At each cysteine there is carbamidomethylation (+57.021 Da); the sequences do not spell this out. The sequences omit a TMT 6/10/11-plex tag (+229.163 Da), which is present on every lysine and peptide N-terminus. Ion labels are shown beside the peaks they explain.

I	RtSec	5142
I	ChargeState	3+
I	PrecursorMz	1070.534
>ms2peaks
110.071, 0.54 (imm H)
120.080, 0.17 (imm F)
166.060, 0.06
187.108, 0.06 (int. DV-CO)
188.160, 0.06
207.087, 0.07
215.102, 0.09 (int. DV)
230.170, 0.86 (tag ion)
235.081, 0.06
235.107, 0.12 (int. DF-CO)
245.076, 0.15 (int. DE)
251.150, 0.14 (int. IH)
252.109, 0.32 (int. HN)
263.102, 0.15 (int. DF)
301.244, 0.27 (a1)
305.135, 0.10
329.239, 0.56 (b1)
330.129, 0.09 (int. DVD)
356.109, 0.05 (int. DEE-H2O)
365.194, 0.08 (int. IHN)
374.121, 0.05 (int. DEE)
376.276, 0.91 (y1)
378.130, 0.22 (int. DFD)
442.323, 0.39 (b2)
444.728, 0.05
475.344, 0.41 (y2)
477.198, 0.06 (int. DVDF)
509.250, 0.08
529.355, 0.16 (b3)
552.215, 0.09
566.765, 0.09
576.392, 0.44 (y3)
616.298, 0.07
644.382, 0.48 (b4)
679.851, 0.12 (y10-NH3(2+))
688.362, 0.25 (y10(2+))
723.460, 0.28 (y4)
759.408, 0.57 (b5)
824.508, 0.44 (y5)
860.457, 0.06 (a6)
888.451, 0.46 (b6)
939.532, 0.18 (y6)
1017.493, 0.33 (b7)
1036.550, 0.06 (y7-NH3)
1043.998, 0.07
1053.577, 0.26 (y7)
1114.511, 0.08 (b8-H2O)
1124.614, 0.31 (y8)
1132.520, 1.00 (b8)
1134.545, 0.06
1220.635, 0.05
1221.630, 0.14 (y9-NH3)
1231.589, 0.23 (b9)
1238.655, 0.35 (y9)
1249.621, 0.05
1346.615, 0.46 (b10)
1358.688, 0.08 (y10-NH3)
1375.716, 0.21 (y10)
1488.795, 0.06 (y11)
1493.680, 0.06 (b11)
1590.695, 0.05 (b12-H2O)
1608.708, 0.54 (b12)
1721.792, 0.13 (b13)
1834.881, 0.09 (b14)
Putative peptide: VLSDDEEDVDFDIIHNANDTFTVK - 0.99
Modifications: only the fixed ones
Molecular formula: C135[13C]8H219N31[15N]2O50
Theoretical neutral mass: 3208.5818 Da
Intensity explained: 93%
Bonds covered: 23 of 23
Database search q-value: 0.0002
From protein: Filamin-B (Flnb, Q80X90)
Organism: Mus musculus
Stretches of unproven order: none

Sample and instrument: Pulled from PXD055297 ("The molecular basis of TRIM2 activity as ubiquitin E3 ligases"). The study covers Homo sapiens and Mus musculus. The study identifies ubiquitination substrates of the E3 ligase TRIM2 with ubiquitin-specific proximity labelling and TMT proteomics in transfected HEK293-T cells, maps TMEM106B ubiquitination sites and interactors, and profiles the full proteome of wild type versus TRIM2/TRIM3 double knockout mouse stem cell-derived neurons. Experimental condition: method: TMT isobaric labelling, high pH reversed-phase fractionation, nanoLC-MS/MS DDA; fraction: fraction 10. The digesting enzyme was trypsin. Fragmentation | HCD.